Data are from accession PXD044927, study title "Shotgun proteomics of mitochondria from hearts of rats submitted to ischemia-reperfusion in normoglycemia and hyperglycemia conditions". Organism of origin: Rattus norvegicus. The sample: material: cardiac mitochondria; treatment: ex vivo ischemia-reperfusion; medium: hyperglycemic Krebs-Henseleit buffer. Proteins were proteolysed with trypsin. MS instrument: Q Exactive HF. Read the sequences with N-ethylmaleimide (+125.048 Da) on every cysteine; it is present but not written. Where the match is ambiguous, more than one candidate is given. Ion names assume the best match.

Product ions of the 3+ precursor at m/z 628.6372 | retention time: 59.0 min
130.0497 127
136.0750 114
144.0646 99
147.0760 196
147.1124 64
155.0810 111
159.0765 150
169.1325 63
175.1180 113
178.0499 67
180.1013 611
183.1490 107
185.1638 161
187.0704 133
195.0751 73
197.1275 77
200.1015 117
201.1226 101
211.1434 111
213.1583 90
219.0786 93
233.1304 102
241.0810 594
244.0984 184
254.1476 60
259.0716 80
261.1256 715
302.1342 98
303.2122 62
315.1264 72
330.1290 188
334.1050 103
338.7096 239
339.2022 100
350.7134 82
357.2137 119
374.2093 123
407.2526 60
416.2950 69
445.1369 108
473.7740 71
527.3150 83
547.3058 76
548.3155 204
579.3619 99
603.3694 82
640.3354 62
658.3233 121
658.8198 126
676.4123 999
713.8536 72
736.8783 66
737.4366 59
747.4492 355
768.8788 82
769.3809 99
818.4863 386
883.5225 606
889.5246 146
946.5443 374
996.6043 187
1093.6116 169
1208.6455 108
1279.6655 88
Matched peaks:
147.1124 → y1
303.2122 → y2
416.2950 → y3
579.3619 → y4
676.4123 → y5
338.7096 → y5++
747.4492 → y6
818.4863 → y7
889.5246 → y8
946.5443 → y9
473.7740 → y9++
1093.6116 → y10
547.3058 → y10++
1208.6455 → y11
1279.6655 → y12
640.3354 → y12++
713.8536 → y13++
144.0646 → b1
330.1290 → b3
768.8788 → y14-H2O++
769.3809 → y14-NH3++
241.0810 → b2-H2O
302.1342 → a3
159.0765 → internal-DA-CO
187.0704 → internal-DA
200.1015 → internal-AQ
219.0786 → internal-M[Oxidation]A
315.1264 → internal-DAQ
334.1050 → internal-M[Oxidation]AD
136.0750 → Imm-Y
Assignment: [Acetyl]-TDAQM[Oxidation]ADFGAAAPYLRK (99%)
Modified residues: acetylation on the N-terminus and oxidation on M5
Elemental formula: C82H126N22O27S
Monoisotopic mass: 1882.8883 Da
Matched intensity: 50%
Probably co-isolated: IM[Oxidation]IPLKTSPLQ, 2+, precursor 628.87. Ions: y1 147.0760, b2 261.1256, y3 357.2137, b3 374.2093, y8 883.5225, y9 996.6043